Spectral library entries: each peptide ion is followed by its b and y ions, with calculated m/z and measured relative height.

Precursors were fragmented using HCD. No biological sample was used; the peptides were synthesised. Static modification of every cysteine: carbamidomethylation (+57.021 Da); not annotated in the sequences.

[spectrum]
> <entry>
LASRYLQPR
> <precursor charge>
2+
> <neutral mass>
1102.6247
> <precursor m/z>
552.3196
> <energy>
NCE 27
175.119;23(y1) 185.128;32(b2) 272.172;37(y2) 400.230;14(y3)
416.743;11(y6^2) 428.262;56(b4) 460.259;13(y7^2) 495.778;8(y8^2)
513.314;23(y4) 676.378;46(y5) 704.409;17(b6) 832.468;100(b7)
929.520;7(b8)

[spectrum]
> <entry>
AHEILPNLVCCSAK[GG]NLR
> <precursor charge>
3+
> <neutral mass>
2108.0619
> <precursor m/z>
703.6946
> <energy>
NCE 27
175.119;14(y1) 209.103;27(b2) 338.146;20(b3) 388.208;13(b7^2)
402.246;11(y3) 444.751;21(b8^2) 451.230;19(b4) 481.745;6(y7^2)
494.285;8(b9^2) 561.761;21(y8^2) 564.314;42(b5) 644.384;15(y4)
667.837;5(y10^2) 715.421;11(y5) 773.385;46(y12^2) 775.410;57(b7)
802.453;25(y6) 829.927;16(y13^2) 888.494;42(b8) 950.990;6(y15^2)
962.484;40(y7) 987.562;14(b9) 1122.514;100(y8) 1147.593;5(b10)

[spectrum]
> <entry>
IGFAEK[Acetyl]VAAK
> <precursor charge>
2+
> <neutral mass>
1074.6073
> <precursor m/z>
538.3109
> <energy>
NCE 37
147.113;17(y1) 171.113;34(b2) 218.150;20(y2) 289.187;42(y3)
318.181;16(b3) 344.205;2(y6^2) 379.724;7(y7^2) 388.255;39(y4)
453.258;5(y8^2) 518.261;11(b5) 558.361;40(y5) 687.404;69(y6)
758.441;100(y7) 905.509;26(y8) 962.531;96(y9)

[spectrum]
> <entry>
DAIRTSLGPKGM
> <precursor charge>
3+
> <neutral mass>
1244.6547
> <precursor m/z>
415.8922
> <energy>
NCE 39
150.058;39(y1) 187.071;50(b2) 207.080;17(y2) 216.617;22(y4^2)
228.632;4(b4^2) 245.128;9(y5^2) 300.155;9(b3) 335.175;64(y3)
345.186;7(y7^2) 432.228;72(y4) 456.257;31(b4) 473.761;11(y9^2)
489.249;100(y5) 530.303;26(y10^2) 548.809;4(b11^2) 557.304;21(b5)
565.821;3(y11^2) 602.333;13(y6) 644.336;76(b6) 689.365;4(y7)
757.420;3(b7) 790.413;3(y8) 814.442;10(b8)

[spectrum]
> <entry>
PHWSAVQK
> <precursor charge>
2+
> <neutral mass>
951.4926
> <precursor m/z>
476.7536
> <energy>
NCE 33
147.113;46(y1) 235.119;100(b2) 275.171;24(y2) 374.240;10(y3)
421.198;5(b3) 428.227;61(y7^2) 445.277;5(y4) 508.230;5(b4)
532.309;28(y5) 579.267;23(b5) 678.336;15(b6) 718.388;61(y6)
806.394;4(b7) 855.447;14(y7)

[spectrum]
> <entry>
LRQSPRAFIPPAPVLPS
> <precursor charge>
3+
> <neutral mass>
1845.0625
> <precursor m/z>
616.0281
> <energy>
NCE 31
203.103;100(y2) 316.187;7(y3) 535.317;7(b9^2) 667.888;61(b12^2)
716.415;3(b13^2) 765.949;61(b14^2) 822.491;74(b15^2)

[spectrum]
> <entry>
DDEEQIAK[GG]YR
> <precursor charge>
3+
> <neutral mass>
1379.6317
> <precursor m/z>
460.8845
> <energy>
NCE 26
175.119;10(y1) 231.061;34(b2) 290.664;11(y3^2) 326.182;30(y4^2)
338.182;40(y2) 360.104;17(b3) 382.724;11(y5^2) 446.754;4(y6^2)
489.146;14(b4) 511.275;4(y7^2) 575.796;6(y8^2) 580.320;67(y3)
617.205;21(b5) 633.310;8(y9^2) 651.357;100(y4) 730.289;9(b6)
764.441;27(y5) 892.500;9(y6)

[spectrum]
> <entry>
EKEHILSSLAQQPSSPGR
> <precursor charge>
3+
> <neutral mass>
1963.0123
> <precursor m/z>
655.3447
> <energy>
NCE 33
175.119;5(y1) 258.145;1(b2) 300.659;13(y6^2) 329.193;9(y3)
416.225;5(y4) 462.743;3(b8^2) 503.257;11(y5) 519.285;3(b9^2)
524.246;2(b4) 554.803;4(b10^2) 600.310;100(y6) 618.833;3(b11^2)
637.330;6(b5) 682.862;2(b12^2) 728.369;16(y7) 750.414;4(b6)
837.446;2(b7) 856.427;7(y8) 924.479;6(b8) 927.464;4(y9)
1037.563;6(b9) 1108.600;9(b10) 1236.658;4(b11) 1364.717;3(b12)

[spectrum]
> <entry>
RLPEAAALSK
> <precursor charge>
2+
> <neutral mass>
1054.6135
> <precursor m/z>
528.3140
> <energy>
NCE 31
147.113;29(y1) 234.145;69(y2) 270.192;4(b2) 284.166;3(b5^2)
319.685;12(b6^2) 347.229;16(y3) 355.203;12(b7^2) 411.745;3(b8^2)
418.266;6(y4) 450.263;2(y9^2) 455.261;5(b9^2) 489.303;3(y5)
496.288;11(b4) 560.340;4(y6) 567.325;13(b5) 638.362;34(b6)
709.399;100(b7) 786.436;9(y8) 822.483;64(b8) 899.520;3(y9)
909.515;31(b9)

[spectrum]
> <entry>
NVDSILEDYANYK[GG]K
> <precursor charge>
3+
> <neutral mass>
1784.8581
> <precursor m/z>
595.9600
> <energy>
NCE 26
147.113;13(y1) 214.119;68(b2) 329.146;14(b3) 333.682;7(y4^2)
389.251;22(y2) 416.178;10(b4) 450.732;9(y6^2) 508.246;7(y7^2)
529.262;14(b5) 552.314;40(y3) 572.767;14(y8^2) 629.309;56(y9^2)
642.346;18(b6) 666.357;85(y4) 685.851;12(y10^2) 729.367;20(y11^2)
737.394;84(y5) 771.388;9(b7) 786.881;100(y12^2) 836.415;33(y13^2)
886.415;29(b8) 900.457;33(y6) 1015.484;64(y7) 1144.527;51(y8)
1257.611;27(y9)